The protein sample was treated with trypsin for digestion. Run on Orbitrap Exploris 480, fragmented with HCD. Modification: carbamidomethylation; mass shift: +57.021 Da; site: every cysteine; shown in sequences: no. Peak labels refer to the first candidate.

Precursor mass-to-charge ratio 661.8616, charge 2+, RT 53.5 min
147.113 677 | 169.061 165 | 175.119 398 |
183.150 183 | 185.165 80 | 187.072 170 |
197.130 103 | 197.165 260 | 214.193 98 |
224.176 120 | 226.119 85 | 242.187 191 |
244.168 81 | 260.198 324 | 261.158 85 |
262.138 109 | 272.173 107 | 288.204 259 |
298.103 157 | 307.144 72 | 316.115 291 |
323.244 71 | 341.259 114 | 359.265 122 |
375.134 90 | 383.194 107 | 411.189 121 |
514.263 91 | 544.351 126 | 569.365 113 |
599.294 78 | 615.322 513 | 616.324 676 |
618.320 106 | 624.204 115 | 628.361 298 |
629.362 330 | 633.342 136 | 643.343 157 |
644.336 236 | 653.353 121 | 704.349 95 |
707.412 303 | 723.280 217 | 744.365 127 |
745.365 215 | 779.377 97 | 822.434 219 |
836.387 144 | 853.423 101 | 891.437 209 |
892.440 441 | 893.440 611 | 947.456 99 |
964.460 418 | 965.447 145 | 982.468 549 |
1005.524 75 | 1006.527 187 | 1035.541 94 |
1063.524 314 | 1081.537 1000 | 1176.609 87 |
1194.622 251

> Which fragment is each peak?
147.11 y1
260.20 y2
359.27 y3
544.35 y5
707.41 y6
822.43 y7
982.47 y8
1081.54 y9
1194.62 y10
242.19 b2
341.26 b3
779.38 b6
836.39 b7
964.46 b8
1063.52 b9
1176.61 b10
965.45 y8-NH3
224.18 b2-H2O
323.24 b3-H2O
599.29 b5-NH3
214.19 a2
653.35 prec-NH3^2+
375.13 internal VCD

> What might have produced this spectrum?
  KIVCDYGQVLK, probability 99%

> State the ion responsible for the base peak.
The peak at m/z 1081.537 comes from y9, that is, the last 9 residues (VCDYGQVLK), charge 1+.

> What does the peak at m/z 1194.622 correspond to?
For m/z 1194.622, the assignment is y10: the last 10 residues (IVCDYGQVLK), charge 1+.

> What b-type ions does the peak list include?
b2, b3, b6, b7, b8, b9 and b10.